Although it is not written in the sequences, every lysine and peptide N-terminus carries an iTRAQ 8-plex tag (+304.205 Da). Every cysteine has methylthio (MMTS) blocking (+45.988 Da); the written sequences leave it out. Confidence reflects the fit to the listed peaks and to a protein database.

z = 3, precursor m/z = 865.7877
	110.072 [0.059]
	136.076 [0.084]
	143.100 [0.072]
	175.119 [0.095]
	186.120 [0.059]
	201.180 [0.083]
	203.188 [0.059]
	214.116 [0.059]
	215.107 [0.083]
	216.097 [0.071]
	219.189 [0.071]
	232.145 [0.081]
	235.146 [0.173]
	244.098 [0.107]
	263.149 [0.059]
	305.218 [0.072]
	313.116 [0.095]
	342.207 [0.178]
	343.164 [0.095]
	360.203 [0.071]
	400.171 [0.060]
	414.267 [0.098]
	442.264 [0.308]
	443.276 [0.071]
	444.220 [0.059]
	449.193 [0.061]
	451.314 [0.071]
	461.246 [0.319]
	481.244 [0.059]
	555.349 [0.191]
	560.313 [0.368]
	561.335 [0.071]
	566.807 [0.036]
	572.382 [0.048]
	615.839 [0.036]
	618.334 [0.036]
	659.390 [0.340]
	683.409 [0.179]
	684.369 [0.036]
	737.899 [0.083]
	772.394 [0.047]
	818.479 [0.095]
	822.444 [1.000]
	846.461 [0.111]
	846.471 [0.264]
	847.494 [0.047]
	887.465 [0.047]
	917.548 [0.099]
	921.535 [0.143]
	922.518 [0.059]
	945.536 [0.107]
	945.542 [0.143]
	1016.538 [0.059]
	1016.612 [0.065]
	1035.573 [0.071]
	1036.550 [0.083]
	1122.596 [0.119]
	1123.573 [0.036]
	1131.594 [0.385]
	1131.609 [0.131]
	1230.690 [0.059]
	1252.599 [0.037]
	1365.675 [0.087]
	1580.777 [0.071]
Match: HLQYVADVNESNVYVVTQGR (prob. 0.99)
Elemental formula: C107[13C]7H179N32[15N]O36; Theoretical neutral mass: 2594.3396 Da; Share of listed intensity explained: 60%; Bond coverage: 16 of 19; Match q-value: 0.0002; Residues the ladder does not order: A6-D7, N9-E10, N12-V13
Peaks accounted for: imm H = 110.072, imm Y = 136.076, y1 = 175.119, internal-VN = 214.116, y2 = 232.145, b3++ = 342.207, y3 = 360.203, b1 = 442.264, y4-NH3 = 444.220, y4 = 461.246, b2 = 555.349, y5 = 560.313, b8++ = 615.839, y6 = 659.390, b3 = 683.409, b11-NH3++ = 772.394, a4 = 818.479, y7 = 822.444, b4 = 846.471, b13++ = 887.465, a5 = 917.548, b5 = 945.542, y9 = 1035.573, y10 = 1122.596, b7 = 1131.609, b8 = 1230.690, y12 = 1365.675

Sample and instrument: The sample under study is from Homo sapiens. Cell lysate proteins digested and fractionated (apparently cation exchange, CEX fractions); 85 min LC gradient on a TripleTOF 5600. Conditions of this sample: strain: Calu-3; material: cells. Peptides were produced with trypsin as the protease. For these measurements the instrument was TripleTOF 5600.